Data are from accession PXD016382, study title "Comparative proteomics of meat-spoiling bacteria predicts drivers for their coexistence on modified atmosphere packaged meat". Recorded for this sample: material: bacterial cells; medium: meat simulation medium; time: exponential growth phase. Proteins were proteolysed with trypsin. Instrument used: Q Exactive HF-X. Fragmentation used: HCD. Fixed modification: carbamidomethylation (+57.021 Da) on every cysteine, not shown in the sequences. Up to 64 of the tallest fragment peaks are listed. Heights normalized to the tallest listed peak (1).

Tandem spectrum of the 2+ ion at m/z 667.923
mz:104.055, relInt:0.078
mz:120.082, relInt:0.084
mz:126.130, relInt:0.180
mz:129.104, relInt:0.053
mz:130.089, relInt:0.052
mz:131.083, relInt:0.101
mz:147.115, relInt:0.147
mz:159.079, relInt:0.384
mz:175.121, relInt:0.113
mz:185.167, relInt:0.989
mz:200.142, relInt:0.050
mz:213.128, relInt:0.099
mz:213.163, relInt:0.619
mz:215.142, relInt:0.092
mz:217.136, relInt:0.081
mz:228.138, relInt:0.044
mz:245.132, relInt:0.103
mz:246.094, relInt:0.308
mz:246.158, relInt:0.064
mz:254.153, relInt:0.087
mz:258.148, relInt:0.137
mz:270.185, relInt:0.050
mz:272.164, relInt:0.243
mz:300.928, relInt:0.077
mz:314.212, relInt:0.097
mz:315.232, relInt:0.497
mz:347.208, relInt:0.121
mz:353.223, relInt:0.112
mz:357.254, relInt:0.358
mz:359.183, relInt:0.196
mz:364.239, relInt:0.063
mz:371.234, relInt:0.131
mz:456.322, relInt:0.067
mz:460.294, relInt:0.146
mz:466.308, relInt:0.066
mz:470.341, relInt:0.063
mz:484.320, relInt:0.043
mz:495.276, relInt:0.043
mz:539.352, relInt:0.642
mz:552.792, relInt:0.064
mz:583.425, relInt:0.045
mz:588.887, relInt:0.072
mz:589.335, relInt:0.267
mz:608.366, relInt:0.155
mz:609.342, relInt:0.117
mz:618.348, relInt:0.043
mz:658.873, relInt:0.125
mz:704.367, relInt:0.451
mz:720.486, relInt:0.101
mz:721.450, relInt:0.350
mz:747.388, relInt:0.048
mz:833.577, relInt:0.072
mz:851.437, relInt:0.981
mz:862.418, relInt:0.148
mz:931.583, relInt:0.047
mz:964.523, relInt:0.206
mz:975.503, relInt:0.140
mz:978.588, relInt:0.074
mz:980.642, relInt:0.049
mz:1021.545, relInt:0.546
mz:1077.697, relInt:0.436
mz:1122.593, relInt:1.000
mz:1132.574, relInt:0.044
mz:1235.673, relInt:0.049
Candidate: SAVPFLHLIPIK (secure)
Mods: none | Molecular formula: C66H107N15O14 | Theoretical neutral mass: 1333.8122 Da | Precursor neutral mass: 1333.831 Da | Residues the ladder does not order: S1-A2, P10-I11
Peak labels:
mz:104.055, relInt:0.078, label:unknown
mz:120.082, relInt:0.084, label:imm(F)
mz:126.130, relInt:0.180, label:unknown
mz:129.104, relInt:0.053, label:y1-H2O
mz:130.089, relInt:0.052, label:y1-NH3
mz:131.083, relInt:0.101, label:a2
mz:147.115, relInt:0.147, label:y1
mz:159.079, relInt:0.384, label:b2
mz:175.121, relInt:0.113, label:unknown
mz:185.167, relInt:0.989, label:unknown
mz:200.142, relInt:0.050, label:unknown
mz:213.128, relInt:0.099, label:unknown
mz:213.163, relInt:0.619, label:unknown
mz:215.142, relInt:0.092, label:unknown
mz:217.136, relInt:0.081, label:unknown
mz:228.138, relInt:0.044, label:unknown
mz:245.132, relInt:0.103, label:unknown
mz:246.094, relInt:0.308, label:unknown
mz:246.158, relInt:0.064, label:unknown
mz:254.153, relInt:0.087, label:unknown
mz:258.148, relInt:0.137, label:b3
mz:270.185, relInt:0.050, label:unknown
mz:272.164, relInt:0.243, label:unknown
mz:300.928, relInt:0.077, label:unknown
mz:314.212, relInt:0.097, label:unknown
mz:315.232, relInt:0.497, label:unknown
mz:347.208, relInt:0.121, label:unknown
mz:353.223, relInt:0.112, label:unknown
mz:357.254, relInt:0.358, label:y3
mz:359.183, relInt:0.196, label:unknown
mz:364.239, relInt:0.063, label:internal-LHL
mz:371.234, relInt:0.131, label:unknown
mz:456.322, relInt:0.067, label:unknown
mz:460.294, relInt:0.146, label:unknown
mz:466.308, relInt:0.066, label:unknown
mz:470.341, relInt:0.063, label:y4
mz:484.320, relInt:0.043, label:unknown
mz:495.276, relInt:0.043, label:internal-PFLH
mz:539.352, relInt:0.642, label:y9++
mz:552.792, relInt:0.064, label:unknown
mz:583.425, relInt:0.045, label:y5
mz:588.887, relInt:0.072, label:y10++
mz:589.335, relInt:0.267, label:unknown
mz:608.366, relInt:0.155, label:internal-PFLHL
mz:609.342, relInt:0.117, label:unknown
mz:618.348, relInt:0.043, label:unknown
mz:658.873, relInt:0.125, label:unknown
mz:704.367, relInt:0.451, label:unknown
mz:720.486, relInt:0.101, label:y6
mz:721.450, relInt:0.350, label:internal-PFLHLI
mz:747.388, relInt:0.048, label:unknown
mz:833.577, relInt:0.072, label:y7
mz:851.437, relInt:0.981, label:unknown
mz:862.418, relInt:0.148, label:unknown
mz:931.583, relInt:0.047, label:unknown
mz:964.523, relInt:0.206, label:unknown
mz:975.503, relInt:0.140, label:unknown
mz:978.588, relInt:0.074, label:b9
mz:980.642, relInt:0.049, label:y8
mz:1021.545, relInt:0.546, label:unknown
mz:1077.697, relInt:0.436, label:y9
mz:1122.593, relInt:1.000, label:unknown
mz:1132.574, relInt:0.044, label:unknown
mz:1235.673, relInt:0.049, label:unknown